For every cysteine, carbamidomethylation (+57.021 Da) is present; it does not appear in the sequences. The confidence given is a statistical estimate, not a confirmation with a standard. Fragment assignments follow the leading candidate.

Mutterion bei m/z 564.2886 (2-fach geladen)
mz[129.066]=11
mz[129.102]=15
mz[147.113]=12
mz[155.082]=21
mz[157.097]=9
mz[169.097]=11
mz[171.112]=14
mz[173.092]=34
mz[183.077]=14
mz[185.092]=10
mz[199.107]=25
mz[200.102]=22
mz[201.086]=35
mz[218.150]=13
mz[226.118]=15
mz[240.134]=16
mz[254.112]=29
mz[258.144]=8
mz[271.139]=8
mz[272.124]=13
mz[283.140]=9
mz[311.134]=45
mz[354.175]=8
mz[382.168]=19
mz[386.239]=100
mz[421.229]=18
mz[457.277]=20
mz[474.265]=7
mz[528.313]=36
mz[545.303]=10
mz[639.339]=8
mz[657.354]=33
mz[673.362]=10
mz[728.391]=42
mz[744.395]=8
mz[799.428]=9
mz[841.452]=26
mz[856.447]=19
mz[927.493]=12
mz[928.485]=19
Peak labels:
y4 386.24
b4-18 311.13
y8 728.39
y6 528.31
b2 201.09
a2 173.09
y7 657.35
b3-18 254.11
internal-AAG 200.10
y5 457.28
y10 856.45
b5-18 382.17
internal-AAP 240.13
y1-18 129.10
b2-18 183.08
y2 218.15
b3 272.12
y1 147.11
y11 927.49
internal-AP 169.10
internal-AG 129.07
y9 799.43
y7-18 639.34
internal-AAGA 271.14
Ranking:
#1 EAAGAAEAAPAAK 99%
Share of listed intensity explained: 73%
Bond coverage: 10 of 12
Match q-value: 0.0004
Observed mass: 1126.563 Da
Cleavage: one end was not made by the enzyme
Order taken from the database: E1-A2, P10-A11

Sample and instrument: Cleaved with trypsin. MS/MS on Q Exactive, fragmentation by HCD.